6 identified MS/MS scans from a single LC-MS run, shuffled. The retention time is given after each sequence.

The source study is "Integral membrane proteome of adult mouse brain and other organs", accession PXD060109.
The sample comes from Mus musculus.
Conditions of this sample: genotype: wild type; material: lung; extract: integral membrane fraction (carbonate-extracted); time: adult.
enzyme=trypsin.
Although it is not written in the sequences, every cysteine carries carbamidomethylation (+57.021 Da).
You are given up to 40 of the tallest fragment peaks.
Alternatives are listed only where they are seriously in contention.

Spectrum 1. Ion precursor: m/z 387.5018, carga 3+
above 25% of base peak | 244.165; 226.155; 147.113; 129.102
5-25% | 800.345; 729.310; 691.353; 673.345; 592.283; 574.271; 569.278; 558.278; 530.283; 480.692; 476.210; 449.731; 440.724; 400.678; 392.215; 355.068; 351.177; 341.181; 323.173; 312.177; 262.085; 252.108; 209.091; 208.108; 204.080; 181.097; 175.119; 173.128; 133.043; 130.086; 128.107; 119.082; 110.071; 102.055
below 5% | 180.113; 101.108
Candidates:
1) VTCACQEHR - firm
What each peak is:
mz,ion
102.055,imm. E
110.071,imm. H
133.043,imm. C(cam)
173.128,a(2)+
175.119,y(1)+
312.177,y(2)+
400.678,y(6)++
480.692,y(7)++
569.278,y(4)+
729.310,y(5)+
800.345,y(6)+
RT: 14.3 min

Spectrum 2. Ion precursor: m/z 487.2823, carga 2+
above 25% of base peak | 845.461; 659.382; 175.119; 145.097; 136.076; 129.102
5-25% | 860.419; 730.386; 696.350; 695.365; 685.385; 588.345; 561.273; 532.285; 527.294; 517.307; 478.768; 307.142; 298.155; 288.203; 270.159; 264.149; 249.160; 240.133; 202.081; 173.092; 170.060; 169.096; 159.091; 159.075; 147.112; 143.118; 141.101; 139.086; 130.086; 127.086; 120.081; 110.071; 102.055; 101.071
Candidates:
1) KWAAQTIR - firm
What each peak is:
mz,ion
101.071,imm. Q
159.091,imm. W
175.119,y(1)+
288.203,y(2)+
298.155,b(2)-NH3+
478.768,prec-NH3++
517.307,y(4)+
588.345,y(5)+
659.382,y(6)+
845.461,y(7)+
RT: 40.0 min

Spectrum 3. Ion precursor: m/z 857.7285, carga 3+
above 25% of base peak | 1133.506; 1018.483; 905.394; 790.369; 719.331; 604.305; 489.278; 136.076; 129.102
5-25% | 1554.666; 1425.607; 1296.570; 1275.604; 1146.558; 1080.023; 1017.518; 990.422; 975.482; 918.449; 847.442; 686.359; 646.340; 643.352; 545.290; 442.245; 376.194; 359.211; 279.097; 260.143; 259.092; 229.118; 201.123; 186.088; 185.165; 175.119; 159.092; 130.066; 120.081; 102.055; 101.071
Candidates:
1) MKVWTSGQVEEYDLDADDINSR - firm
What each peak is:
mz,ion
101.071,imm. Q
102.055,imm. E
136.076,imm. Y
159.092,imm. W
175.119,y(1)+
186.088,internal-GQ
201.123,internal-VE-CO
229.118,internal-VE
259.092,internal-EE
260.143,b(2)+
279.097,internal-YD
359.211,b(3)+
376.194,y(3)+
489.278,y(4)+
545.290,b(4)+
604.305,y(5)+
646.340,b(5)+
719.331,y(6)+
790.369,y(7)+
905.394,y(8)+
918.449,b(8)+
1017.518,b(9)+
1018.483,y(9)+
1133.506,y(10)+
1146.558,b(10)+
1275.604,b(11)+
1296.570,y(11)+
1425.607,y(12)+
1554.666,y(13)+
RT: 97.9 min

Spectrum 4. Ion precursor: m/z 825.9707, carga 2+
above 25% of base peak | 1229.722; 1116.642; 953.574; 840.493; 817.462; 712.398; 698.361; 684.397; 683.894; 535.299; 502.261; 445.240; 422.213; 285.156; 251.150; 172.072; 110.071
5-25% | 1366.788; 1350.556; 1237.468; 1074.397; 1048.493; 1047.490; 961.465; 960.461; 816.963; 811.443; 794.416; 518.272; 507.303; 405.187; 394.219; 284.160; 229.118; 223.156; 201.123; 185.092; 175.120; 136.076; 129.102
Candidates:
1) NGIHLYLKPLGPGSGK - firm
What each peak is:
mz,ion
110.071,imm. H
129.102,y(1)-H2O+
136.076,imm. Y
172.072,b(2)+
223.156,internal-IH-CO
251.150,internal-IH
285.156,b(3)+
394.219,a(4)+
405.187,b(4)-NH3+
422.213,b(4)+
445.240,y(5)+
502.261,y(6)+
507.303,a(5)+
518.272,b(5)-NH3+
535.299,b(5)+
683.894,y(13)++
684.397,y(13)++ iso1
698.361,b(6)+
712.398,y(8)+
794.416,b(7)-NH3+
811.443,b(7)+
816.963,prec-H2O++
817.462,prec-NH3++
840.493,y(9)+
953.574,y(10)+
1116.642,y(11)+
1229.722,y(12)+
1366.788,y(13)+
RT: 80.2 min

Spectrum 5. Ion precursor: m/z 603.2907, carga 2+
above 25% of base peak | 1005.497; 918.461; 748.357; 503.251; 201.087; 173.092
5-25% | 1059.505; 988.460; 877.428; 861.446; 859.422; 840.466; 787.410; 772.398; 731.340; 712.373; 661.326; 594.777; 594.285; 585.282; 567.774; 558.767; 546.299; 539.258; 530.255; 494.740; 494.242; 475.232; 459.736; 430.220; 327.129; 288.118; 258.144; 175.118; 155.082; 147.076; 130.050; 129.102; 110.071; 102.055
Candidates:
1) AESGLSDRKDQ - firm
What each peak is:
mz,ion
102.055,imm. E
130.050,y(1)-NH3+
147.076,y(1)+
173.092,a(2)+
201.087,b(2)+
258.144,internal-SGL
288.118,b(3)+
327.129,b(4)-H2O+
459.736,y(8)++
494.242,y(9)-H2O++
494.740,y(9)-NH3++
503.251,y(9)++
530.255,b(10)++
546.299,y(4)+
558.767,y(10)-H2O++
567.774,y(10)++
594.285,prec-H2O++
594.777,prec-NH3++
661.326,y(5)+
748.357,y(6)+
861.446,y(7)+
918.461,y(8)+
988.460,y(9)-NH3+
1005.497,y(9)+
1059.505,b(10)+
RT: 17.8 min

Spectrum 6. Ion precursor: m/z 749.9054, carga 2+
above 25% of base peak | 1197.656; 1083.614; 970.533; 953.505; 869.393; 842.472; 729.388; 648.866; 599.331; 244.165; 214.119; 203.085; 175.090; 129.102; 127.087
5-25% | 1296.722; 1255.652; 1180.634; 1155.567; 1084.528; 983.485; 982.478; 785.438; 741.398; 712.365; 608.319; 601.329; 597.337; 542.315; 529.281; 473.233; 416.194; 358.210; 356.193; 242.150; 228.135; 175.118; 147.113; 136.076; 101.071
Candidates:
1) AMVNLQIQKDNPK - firm
What each peak is:
mz,ion
101.071,imm. Q
129.102,y(1)-H2O+
147.113,y(1)+
175.090,a(2)+
203.085,b(2)+
214.119,internal-VN
228.135,internal-NL
242.150,internal-LQ
244.165,y(2)+
356.193,y(6)-H2O++
358.210,y(3)+
416.194,b(4)+
473.233,y(4)+
529.281,b(5)+
542.315,y(9)++
599.331,y(10)++
601.329,y(5)+
648.866,y(11)++
712.365,y(6)-NH3+
729.388,y(6)+
741.398,prec-NH3++
842.472,y(7)+
953.505,y(8)-NH3+
970.533,y(8)+
1083.614,y(9)+
1180.634,y(10)-NH3+
1197.656,y(10)+
1255.652,b(11)+
1296.722,y(11)+
RT: 63.1 min